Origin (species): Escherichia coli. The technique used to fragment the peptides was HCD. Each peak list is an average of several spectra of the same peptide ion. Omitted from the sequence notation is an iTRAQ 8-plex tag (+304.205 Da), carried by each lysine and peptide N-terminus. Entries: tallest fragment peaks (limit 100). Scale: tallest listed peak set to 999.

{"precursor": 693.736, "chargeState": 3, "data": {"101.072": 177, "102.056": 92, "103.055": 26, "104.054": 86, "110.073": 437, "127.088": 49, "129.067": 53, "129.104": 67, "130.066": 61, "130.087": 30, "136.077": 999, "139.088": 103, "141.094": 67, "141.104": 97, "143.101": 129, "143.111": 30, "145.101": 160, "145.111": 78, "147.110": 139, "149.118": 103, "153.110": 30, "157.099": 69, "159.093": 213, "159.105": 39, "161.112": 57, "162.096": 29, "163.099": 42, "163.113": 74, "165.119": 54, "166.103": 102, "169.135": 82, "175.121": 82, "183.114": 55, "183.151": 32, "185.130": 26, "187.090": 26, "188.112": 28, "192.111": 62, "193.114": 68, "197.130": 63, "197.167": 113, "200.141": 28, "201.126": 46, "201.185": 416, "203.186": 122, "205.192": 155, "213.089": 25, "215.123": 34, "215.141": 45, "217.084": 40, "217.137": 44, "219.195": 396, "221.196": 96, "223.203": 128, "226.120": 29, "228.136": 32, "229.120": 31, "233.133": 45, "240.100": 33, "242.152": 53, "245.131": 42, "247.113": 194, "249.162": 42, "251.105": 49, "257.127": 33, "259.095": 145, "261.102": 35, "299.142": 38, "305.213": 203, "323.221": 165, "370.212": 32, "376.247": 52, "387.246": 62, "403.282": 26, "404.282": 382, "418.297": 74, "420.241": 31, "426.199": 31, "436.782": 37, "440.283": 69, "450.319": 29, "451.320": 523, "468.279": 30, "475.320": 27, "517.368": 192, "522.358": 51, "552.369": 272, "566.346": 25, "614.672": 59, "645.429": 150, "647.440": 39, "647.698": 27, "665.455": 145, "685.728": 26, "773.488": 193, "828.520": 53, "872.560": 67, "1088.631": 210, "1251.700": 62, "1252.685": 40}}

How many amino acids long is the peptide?
It contains 12 residues.

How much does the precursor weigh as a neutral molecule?
Computed: 2078.186 Da. Method: (m/z − 1.00728) × 3.

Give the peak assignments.
y1	451.320
y2	552.369
y3	665.455
y4	828.520
b1	404.282
b2	517.368
b3	645.429
b4	773.488
b5	872.560
b7	1088.631
b8	1251.700
y3-H2O	647.440
internal-LQQ	370.212
immonium Q	101.072
immonium Y	136.077
whole tag	305.213
b8 iso1	1252.685

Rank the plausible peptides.
VLQQVTDYYLTK (99%)

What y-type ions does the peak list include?
y1, y2, y3 and y4.